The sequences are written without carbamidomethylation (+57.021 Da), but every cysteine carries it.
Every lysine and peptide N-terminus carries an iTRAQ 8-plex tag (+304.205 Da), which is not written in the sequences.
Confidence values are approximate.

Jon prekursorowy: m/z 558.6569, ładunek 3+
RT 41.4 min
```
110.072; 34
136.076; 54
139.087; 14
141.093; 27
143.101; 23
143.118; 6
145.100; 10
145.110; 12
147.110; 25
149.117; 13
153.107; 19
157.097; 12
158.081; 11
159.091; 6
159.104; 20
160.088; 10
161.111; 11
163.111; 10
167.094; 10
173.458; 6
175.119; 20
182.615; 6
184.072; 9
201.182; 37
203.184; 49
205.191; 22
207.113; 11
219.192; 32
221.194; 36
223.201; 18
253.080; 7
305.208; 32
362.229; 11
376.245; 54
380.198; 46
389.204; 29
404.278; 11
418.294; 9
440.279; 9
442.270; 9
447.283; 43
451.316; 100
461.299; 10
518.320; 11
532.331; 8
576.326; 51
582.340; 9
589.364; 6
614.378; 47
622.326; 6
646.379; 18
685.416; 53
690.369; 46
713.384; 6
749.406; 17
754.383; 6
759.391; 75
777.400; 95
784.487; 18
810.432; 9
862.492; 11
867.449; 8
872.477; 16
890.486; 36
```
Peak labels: 136.076 Y immonium, 376.245 b1, 447.283 b2, 451.316 y1, 576.326 b3, 614.378 y2, 685.416 y3, 690.369 b4, 749.406 a5, 759.391 b5-H2O, 777.400 b5, 784.487 y4, 862.492 a6, 872.477 b6-H2O, 890.486 b6
Top candidate: AAENSLVAYK
Confidence: 0.99
Modifications: only the fixed ones
Molecular formula: C61[13C]14H124N18[15N]2O22
Calculated monoisotopic mass: 1672.9609 Da
Mass error: -7.2 ppm
Intensity explained: 48%
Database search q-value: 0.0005
Observed mass: 1672.949 Da
Specificity: one end was not made by the enzyme
Stretches of unproven order: none

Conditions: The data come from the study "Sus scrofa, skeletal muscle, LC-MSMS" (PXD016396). The sample was obtained from Sus scrofa domesticus. Sample details: run type: fraction series; strain: Duroc x Landrace x Large White crossbred; material: longissimus dorsi skeletal muscle; multiplexed diets: control (1.31% lysine), lysine deficiency (0.83% lysine), lysine rescue, pooled reference; fraction: 12. Protein digestion was performed with trypsin. Acquired on Orbitrap Fusion with HCD.